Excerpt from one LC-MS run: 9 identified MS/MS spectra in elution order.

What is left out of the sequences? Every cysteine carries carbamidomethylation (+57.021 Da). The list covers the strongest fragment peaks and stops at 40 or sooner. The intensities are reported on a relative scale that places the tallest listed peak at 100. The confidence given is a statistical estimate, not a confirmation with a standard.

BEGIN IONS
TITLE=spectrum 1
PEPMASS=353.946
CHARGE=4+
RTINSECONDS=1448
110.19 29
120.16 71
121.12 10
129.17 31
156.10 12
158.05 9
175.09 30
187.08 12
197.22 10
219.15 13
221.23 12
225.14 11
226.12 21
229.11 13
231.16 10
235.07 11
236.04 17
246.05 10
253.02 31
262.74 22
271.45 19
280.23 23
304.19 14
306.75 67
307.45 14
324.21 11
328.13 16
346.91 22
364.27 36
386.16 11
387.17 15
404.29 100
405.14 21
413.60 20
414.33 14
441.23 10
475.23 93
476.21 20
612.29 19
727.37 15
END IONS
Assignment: PKITFVDHAGTAR (0.99)
Assigned peaks:
immonium H: 110.19
immonium F: 120.16
y1-17: 158.05
y1: 175.09
b2: 226.12
y2-17: 229.11
y2: 246.05
y6^2: 306.75
y7^2: 364.27
y4-18: 386.16
y4-17: 387.17
y4: 404.29
y4 isotope: 405.14
y8^2 or b12^3: 413.60
y5: 475.23
y5 isotope: 476.21
y6: 612.29
y7: 727.37

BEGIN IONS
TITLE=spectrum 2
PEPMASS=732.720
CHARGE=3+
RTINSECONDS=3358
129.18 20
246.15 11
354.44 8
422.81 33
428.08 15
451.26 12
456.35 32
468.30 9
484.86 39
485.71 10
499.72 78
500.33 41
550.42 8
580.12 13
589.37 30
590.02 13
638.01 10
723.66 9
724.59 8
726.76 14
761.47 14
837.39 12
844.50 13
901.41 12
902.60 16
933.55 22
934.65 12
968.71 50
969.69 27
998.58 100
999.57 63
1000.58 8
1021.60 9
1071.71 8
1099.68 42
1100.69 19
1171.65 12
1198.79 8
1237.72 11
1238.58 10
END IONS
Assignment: RVLVVSAEGGMVPGPSAEDVAR (0.90)
Assigned peaks:
a1: 129.18
y2: 246.15
y8^2: 422.81
b8^2: 428.08
y9^2: 451.26
b9^2: 456.35
b4: 468.30
b10^2: 484.86
y10^2: 499.72
b11^2 or b5-17: 550.42
y5: 589.37
precursor-18^3: 726.76
y8: 844.50
y9: 901.41
b10: 968.71
b10 isotope: 969.69
y10: 998.58
y10 isotope: 999.57
b11: 1099.68
b11 isotope: 1100.69
b12: 1198.79

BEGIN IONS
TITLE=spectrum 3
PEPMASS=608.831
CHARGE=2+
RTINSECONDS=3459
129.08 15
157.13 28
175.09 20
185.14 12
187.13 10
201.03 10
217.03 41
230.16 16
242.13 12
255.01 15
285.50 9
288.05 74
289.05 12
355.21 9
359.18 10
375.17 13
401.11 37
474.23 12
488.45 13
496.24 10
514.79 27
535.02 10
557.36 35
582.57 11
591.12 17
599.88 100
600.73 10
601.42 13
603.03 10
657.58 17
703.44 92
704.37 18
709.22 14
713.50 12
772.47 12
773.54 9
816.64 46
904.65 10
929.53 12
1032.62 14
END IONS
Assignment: TDALLSQIAER (0.99)
Assigned peaks:
y1-18: 157.13
y1: 175.09
b2: 217.03
b3: 288.05
y3: 375.17
b4: 401.11
y4: 488.45
b5-18: 496.24
precursor-18^2: 599.88
b6: 601.42
y6: 703.44
y6 isotope: 704.37
y7: 816.64
y8: 929.53

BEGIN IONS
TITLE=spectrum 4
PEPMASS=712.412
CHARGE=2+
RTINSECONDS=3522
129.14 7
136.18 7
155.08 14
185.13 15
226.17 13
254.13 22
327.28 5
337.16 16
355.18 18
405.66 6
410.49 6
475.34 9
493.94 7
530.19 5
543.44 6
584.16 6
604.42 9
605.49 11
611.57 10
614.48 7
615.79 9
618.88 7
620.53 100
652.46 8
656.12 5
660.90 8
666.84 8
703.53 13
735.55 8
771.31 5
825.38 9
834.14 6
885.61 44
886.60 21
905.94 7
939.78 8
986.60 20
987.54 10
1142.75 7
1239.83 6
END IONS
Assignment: IAPGVTPEIAAAVSK (0.99)
Assigned peaks:
y1-18: 129.14
b2: 185.13
a3: 254.13
a5: 410.49
y5: 475.34
y10^2: 493.94
y11^2: 543.44
y13-18^2: 611.57
y13^2: 620.53
y14^2: 656.12
precursor-18^2: 703.53
y9: 885.61
y9 isotope: 886.60
y10: 986.60
y10 isotope: 987.54
y12: 1142.75
y13: 1239.83

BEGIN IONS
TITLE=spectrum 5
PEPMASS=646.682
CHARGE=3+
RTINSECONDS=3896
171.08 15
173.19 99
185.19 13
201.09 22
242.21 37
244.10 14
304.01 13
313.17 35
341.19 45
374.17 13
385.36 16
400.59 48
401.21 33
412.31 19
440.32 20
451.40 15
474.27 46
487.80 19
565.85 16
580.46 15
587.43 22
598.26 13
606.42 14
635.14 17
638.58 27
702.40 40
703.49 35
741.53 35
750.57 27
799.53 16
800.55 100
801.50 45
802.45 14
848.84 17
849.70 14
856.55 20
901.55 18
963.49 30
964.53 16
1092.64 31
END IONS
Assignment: AGLVVPSQDGLTPSEQLAR (0.90)
Assigned peaks:
b3: 242.21
b4: 341.19
b5: 440.32
y8^2: 451.40
b7-18: 606.42
y6: 703.49
y15^2: 799.53
y7: 800.55
y7 isotope: 801.50
y16^2: 848.84
y8: 901.55

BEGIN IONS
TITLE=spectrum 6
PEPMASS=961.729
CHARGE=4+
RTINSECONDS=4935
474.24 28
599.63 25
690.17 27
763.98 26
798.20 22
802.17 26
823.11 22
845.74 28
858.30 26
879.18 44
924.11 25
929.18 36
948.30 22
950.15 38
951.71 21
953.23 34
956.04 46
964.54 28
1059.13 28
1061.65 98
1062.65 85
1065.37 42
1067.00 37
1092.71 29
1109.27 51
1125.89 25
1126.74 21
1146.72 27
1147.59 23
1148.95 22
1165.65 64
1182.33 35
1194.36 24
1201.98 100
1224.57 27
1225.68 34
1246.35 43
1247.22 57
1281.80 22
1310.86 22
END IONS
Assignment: KIYDGAQADAPTFHGALADADYAEKYPEIVTAYLR (0.90)
Assigned peaks:
b13^2: 690.17
b17^2: 879.18
y16^2: 951.71
y8: 964.54
y9: 1061.65
b21^2: 1065.37
y31^3: 1109.27
b22^2: 1146.72
b23^2: 1182.33
y33^3: 1201.98
y10: 1224.57
b24^2: 1246.35
b25^2: 1310.86

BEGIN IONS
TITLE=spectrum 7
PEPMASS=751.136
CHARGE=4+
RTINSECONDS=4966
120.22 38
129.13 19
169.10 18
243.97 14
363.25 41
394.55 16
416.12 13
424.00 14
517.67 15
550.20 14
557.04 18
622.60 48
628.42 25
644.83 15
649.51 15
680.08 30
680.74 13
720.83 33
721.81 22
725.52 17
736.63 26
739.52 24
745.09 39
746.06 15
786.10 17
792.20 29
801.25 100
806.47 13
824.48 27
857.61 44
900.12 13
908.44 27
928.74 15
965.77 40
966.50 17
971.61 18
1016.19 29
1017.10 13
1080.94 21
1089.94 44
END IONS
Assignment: DAKTPDPVFTDTLELDMSTVRPSLAGPK (0.99)
Assigned peaks:
immonium F: 120.22
y1-18: 129.13
b2-18: 169.10
b7^2: 363.25
b4: 416.12
y11^2: 557.04
y12^2: 622.60
b6: 628.42
b12^2: 644.83
y13^2: 680.08
b7: 725.52
y14^2: 736.63
y15-18^2 or y22^3: 792.20
y15^2: 801.25
b8-18: 806.47
b8: 824.48
y16^2: 857.61
y17^2: 908.44
y18^2: 965.77
b9: 971.61
y19^2: 1016.19
y20^2: 1089.94

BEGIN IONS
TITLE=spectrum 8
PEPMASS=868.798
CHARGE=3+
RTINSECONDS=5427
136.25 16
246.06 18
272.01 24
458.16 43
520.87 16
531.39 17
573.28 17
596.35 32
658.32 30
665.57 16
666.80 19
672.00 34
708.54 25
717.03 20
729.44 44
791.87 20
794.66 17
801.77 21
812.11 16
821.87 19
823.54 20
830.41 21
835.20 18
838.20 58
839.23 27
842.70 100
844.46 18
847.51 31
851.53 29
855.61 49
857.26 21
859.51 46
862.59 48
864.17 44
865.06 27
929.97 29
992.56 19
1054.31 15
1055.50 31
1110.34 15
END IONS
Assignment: AAGPVGGVVGGAVGAATGTVGGVLGVDPDAR (0.90)
Assigned peaks:
y2: 246.06
y4: 458.16
y5: 573.28
b16^2: 596.35
y6: 672.00
b9: 708.54
b19-18^2: 717.03
y7: 729.44
b22-18^2: 823.54
y8: 842.70
b13: 992.56
y11: 1055.50

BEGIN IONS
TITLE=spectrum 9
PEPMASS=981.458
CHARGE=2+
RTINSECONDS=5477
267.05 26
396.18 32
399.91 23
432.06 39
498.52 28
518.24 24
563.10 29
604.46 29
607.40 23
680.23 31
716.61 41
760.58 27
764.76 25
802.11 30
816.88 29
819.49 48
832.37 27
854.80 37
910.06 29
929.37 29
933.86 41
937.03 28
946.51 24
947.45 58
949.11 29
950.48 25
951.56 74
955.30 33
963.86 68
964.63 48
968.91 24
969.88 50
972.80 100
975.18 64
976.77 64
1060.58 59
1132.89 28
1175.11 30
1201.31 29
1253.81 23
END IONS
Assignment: MYTMFDILQSQGDASVR (0.90)
Assigned peaks:
a2: 267.05
b3: 396.18
y6: 604.46
y8: 819.49
y9-18: 929.37
y9: 947.45
precursor-18^2: 972.80
y10: 1060.58

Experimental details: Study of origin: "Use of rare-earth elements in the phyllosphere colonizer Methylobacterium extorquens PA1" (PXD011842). This one is from Methylorubrum extorquens PA1. Proteolysis: trypsin. Run on Orbitrap Fusion, fragmented with HCD. Fragment tolerance: 0.5 m/z.